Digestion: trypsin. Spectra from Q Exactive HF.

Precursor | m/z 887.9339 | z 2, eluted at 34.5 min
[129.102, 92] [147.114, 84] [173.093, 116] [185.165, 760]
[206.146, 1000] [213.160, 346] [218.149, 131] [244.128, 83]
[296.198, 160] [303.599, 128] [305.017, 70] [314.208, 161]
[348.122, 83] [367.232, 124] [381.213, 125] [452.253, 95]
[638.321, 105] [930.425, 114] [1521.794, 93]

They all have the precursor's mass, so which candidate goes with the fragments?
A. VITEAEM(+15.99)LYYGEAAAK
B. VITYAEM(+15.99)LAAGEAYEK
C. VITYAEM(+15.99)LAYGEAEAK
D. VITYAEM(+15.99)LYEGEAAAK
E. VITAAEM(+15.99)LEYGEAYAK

VITAAEM(+15.99)LEYGEAYAK, choice E. Matched b and y ions stand at 4 for A, 3 for B, 4 for C, 4 for D and 8 for E.

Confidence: 0.99
Annotated peaks: y1-H2O (129.102) | y1 (147.114) | int TA (173.093) | a2 (185.165) | b2 (213.160) | y2 (218.149) | b3-H2O (296.198) | b3 (314.208) | int AEM(+15.99) (348.122) | b4-H2O (367.232) | y3 (381.213) | y4 (452.253) | y6 (638.321) | y8 (930.425)